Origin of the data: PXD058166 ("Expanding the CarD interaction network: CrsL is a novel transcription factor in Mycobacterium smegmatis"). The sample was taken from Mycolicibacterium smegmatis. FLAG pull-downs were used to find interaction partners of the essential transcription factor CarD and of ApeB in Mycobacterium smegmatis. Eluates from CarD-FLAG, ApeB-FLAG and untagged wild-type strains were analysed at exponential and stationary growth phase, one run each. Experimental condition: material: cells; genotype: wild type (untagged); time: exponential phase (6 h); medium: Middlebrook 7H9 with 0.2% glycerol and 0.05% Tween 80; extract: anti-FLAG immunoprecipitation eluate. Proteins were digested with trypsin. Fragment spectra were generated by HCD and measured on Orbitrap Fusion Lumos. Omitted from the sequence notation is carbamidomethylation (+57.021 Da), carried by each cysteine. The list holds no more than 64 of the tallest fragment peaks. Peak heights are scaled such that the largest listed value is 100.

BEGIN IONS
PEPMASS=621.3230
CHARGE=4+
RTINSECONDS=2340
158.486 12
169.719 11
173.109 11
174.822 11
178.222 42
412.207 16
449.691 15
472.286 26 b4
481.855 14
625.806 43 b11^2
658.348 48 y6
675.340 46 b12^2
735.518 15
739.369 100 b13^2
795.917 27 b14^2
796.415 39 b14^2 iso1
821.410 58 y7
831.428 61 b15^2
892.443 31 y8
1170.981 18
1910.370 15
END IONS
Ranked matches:
1) IRTTERDGYSAVQLAYGEISPR	90%
PTMs: none | Formula: C107H172N32O36 | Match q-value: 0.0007 | Protein: Large ribosomal subunit protein uL3 (rplC, A0QSD1) | Protein positions: 39-60 | Taxon: Mycolicibacterium smegmatis | Measured neutral mass: 2481.263 Da | Order not shown by the fragments: I1-T4, E5-A11, G17-R22